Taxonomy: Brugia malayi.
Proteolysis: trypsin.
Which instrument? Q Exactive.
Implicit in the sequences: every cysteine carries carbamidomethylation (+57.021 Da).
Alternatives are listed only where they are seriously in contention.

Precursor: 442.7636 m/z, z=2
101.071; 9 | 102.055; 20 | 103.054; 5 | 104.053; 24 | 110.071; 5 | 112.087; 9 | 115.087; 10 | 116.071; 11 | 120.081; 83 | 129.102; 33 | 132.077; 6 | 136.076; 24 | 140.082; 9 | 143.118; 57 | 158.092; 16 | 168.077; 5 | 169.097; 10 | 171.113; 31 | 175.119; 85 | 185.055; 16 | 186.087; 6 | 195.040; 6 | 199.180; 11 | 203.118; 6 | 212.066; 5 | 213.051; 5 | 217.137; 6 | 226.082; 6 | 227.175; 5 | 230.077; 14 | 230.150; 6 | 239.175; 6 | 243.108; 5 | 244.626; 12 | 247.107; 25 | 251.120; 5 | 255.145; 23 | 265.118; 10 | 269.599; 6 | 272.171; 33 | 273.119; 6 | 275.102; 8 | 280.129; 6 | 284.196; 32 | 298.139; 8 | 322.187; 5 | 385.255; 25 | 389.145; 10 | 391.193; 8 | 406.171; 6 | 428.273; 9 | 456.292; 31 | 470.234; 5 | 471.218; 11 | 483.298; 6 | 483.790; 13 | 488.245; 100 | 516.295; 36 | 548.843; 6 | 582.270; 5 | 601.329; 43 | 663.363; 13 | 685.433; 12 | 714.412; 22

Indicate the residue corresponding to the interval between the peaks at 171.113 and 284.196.
Subtraction gives 113.083, which matches the residue mass of leucine or isoleucine (L/I) (113.084).

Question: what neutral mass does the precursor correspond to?
Result 883.513 Da; calc: (m/z − 1.00728) × 2.

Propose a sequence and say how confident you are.
GLILPTDR, probability 99%

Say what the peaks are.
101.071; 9 [unassigned] | 102.055; 20 [unassigned] | 103.054; 5 [unassigned] | 104.053; 24 [unassigned] | 110.071; 5 [unassigned] | 112.087; 9 [R-NH3 immonium] | 115.087; 10 [unassigned] | 116.071; 11 [unassigned] | 120.081; 83 [unassigned] | 129.102; 33 [unassigned] | 132.077; 6 [unassigned] | 136.076; 24 [unassigned] | 140.082; 9 [unassigned] | 143.118; 57 [a2] | 158.092; 16 [y1-NH3] | 168.077; 5 [unassigned] | 169.097; 10 [unassigned] | 171.113; 31 [b2] | 175.119; 85 [y1] | 185.055; 16 [unassigned] | 186.087; 6 [unassigned] | 195.040; 6 [unassigned] | 199.180; 11 [unassigned] | 203.118; 6 [unassigned] | 212.066; 5 [unassigned] | 213.051; 5 [unassigned] | 217.137; 6 [unassigned] | 226.082; 6 [unassigned] | 227.175; 5 [unassigned] | 230.077; 14 [unassigned] | 230.150; 6 [unassigned] | 239.175; 6 [unassigned] | 243.108; 5 [unassigned] | 244.626; 12 [y4(2+)] | 247.107; 25 [unassigned] | 251.120; 5 [unassigned] | 255.145; 23 [unassigned] | 265.118; 10 [unassigned] | 269.599; 6 [unassigned] | 272.171; 33 [unassigned] | 273.119; 6 [y2-NH3] | 275.102; 8 [unassigned] | 280.129; 6 [unassigned] | 284.196; 32 [b3] | 298.139; 8 [unassigned] | 322.187; 5 [unassigned] | 385.255; 25 [unassigned] | 389.145; 10 [unassigned] | 391.193; 8 [y3] | 406.171; 6 [unassigned] | 428.273; 9 [unassigned] | 456.292; 31 [unassigned] | 470.234; 5 [y4-H2O] | 471.218; 11 [y4-NH3] | 483.298; 6 [unassigned] | 483.790; 13 [unassigned] | 488.245; 100 [y4] | 516.295; 36 [unassigned] | 548.843; 6 [unassigned] | 582.270; 5 [unassigned] | 601.329; 43 [y5] | 663.363; 13 [unassigned] | 685.433; 12 [unassigned] | 714.412; 22 [y6]

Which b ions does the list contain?
b2 and b3.

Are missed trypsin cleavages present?
None.

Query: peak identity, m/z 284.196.
At m/z 284.196: b3, corresponding to the first 3 residues (GLI), charge 1+.